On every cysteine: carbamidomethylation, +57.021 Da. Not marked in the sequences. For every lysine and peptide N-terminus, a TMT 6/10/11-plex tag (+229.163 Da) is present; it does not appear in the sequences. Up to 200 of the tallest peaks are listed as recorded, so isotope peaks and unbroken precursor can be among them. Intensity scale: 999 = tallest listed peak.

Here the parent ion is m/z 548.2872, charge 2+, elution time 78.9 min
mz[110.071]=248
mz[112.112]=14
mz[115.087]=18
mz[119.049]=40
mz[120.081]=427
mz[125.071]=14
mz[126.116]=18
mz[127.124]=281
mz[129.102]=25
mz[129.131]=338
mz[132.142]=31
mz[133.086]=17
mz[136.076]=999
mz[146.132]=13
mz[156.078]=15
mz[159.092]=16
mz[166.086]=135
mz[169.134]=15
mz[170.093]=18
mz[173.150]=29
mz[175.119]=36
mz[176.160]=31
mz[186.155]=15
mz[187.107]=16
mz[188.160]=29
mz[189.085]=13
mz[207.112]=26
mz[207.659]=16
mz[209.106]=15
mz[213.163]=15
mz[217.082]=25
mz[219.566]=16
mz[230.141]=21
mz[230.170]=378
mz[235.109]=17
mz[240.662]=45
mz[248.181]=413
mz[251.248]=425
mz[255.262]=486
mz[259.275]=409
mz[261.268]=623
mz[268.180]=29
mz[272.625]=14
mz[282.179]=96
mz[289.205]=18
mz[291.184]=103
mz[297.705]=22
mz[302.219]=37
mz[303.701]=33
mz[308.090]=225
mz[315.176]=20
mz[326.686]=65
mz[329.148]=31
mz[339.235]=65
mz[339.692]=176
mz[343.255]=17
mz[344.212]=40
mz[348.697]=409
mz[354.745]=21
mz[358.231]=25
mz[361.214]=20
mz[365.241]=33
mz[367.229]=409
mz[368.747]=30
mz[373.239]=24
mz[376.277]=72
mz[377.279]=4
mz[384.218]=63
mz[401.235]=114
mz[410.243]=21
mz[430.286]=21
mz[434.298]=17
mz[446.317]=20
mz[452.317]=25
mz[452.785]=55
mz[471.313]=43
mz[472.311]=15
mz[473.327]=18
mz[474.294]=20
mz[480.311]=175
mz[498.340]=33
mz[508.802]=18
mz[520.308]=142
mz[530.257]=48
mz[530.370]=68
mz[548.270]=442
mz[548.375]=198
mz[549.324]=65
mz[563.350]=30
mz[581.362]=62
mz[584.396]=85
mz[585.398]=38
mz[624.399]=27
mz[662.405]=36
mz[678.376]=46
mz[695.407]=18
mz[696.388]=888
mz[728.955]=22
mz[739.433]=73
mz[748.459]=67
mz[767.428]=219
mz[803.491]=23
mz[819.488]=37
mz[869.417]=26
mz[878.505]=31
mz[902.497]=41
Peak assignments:
166.086 → y(1) +F
329.148 → y(2) +Y
367.229 → b(1) +H
480.311 → b(2) +L
581.362 → b(3) +T
696.388 → b(4) +D
348.697 → b(4)^2
767.428 → b(5) +A
384.218 → b(5)^2
563.350 → b(3)-H2O
678.376 → b(4)-H2O
339.692 → b(4)-H2O^2
339.235 → a(1)
452.317 → a(2)
739.433 → a(5)
207.112 → AY-CO internal
217.082 → TD internal
235.109 → AY internal
110.071 → Imm-H
120.081 → Imm-F
136.076 → Imm-Y
230.170 → tag ion
126.116 → tag reporter
127.124 → tag reporter
129.131 → tag reporter
Best match: HLTDAYF
Certainty: highly likely
Modifications: only the fixed ones
Monoisotopic mass: 1094.5600 Da
Precursor error: -0.1 ppm
Backbone bonds with an ion: 6 of 6
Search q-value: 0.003
Neutral mass: 1094.560 Da
Termini: one end was not made by the enzyme
Order taken from the database: none

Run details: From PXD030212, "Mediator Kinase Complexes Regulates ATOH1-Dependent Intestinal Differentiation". Sample origin: Mus musculus. Sample conditions: material: small intestinal organoids. The peptides result from digestion with trypsin. For these measurements the instrument was Orbitrap Exploris 480.